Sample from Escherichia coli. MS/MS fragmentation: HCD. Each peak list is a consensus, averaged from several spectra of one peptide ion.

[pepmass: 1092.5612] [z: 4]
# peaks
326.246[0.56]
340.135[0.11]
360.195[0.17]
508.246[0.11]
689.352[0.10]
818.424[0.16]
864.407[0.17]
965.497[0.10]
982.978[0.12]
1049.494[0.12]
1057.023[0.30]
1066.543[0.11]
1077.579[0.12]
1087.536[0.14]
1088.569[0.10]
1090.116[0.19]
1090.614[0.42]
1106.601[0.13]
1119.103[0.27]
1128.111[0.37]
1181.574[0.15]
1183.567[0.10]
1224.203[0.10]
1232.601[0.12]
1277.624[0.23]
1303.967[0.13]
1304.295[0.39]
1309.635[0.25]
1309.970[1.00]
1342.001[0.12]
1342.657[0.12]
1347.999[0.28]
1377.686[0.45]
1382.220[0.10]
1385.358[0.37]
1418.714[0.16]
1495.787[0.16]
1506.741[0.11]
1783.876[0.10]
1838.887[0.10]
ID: N[+0.9840]GDSRPLHKPTTPLPSLDLLTPPPSEVEPVDTFALEQMAR
Confidence in the match: 60%
Not ruled out: other (40%)
Labelled peaks: 818.424 y7, 965.497 y8, 1066.543 y9, 1181.574 y10, 1377.686 y12, 689.352 y12++, 1506.741 y13, 1057.023 y19++, 1077.579 b20++, 1128.111 b21++, 1495.787 b28++, 1119.103 b21-H2O++, 508.246 internal-PPPSE